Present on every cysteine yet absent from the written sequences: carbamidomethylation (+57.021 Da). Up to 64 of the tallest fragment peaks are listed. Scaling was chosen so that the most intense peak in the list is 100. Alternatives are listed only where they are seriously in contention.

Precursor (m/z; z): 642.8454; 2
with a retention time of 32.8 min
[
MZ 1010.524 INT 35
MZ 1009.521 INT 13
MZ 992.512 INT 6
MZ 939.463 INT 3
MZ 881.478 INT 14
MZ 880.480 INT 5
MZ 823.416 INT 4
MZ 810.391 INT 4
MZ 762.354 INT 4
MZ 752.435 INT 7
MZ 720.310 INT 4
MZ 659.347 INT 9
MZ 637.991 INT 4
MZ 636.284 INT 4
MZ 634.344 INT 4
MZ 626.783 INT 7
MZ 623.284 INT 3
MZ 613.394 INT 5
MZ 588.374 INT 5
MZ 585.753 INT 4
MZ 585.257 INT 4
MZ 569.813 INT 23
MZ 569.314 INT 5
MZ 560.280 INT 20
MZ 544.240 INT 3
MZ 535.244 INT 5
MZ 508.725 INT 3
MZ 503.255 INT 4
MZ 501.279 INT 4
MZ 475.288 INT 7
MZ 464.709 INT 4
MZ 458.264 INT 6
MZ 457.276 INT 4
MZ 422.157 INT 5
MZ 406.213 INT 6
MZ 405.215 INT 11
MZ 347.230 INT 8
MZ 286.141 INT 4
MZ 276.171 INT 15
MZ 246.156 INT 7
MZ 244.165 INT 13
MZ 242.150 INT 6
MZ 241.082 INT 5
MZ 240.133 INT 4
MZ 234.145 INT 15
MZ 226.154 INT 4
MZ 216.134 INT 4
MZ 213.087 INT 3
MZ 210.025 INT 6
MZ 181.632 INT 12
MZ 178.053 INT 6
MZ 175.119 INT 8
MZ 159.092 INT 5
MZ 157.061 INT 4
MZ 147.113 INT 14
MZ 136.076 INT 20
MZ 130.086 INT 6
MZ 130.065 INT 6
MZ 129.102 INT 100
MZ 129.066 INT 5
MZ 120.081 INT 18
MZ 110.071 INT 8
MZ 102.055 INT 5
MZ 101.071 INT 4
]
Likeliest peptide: FKEEYIQLSK
P(correct): 99%
Modified residues: none; Precursor error: +0.1 ppm; Matched intensity: 48%; Organism: Mus musculus; Order taken from the database: E4-Y5
Assignments:
y1-H2O: 129.10
immonium Y: 136.08
immonium F: 120.08
y2: 234.15
b2: 276.17
y1: 147.11
y8: 1009.52
b3: 405.22
y3: 347.23
y4: 475.29
y1-NH3: 130.09
y4-NH3: 458.26
y9(2+): 569.31
immonium E: 102.06
y7: 880.48
int(EEY): 422.16
y5: 588.37
int(EEYI): 535.24
y4-H2O: 457.28
immonium Q: 101.07
y2-H2O: 216.13

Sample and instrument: Taxon: Mus musculus. Sample details: material: keratinocytes; genotype: Cre-inducible TurboID-MAP3K1 transgenic. Digestion of the proteins employed trypsin. The spectra come from Orbitrap Eclipse, and fragmentation was by HCD.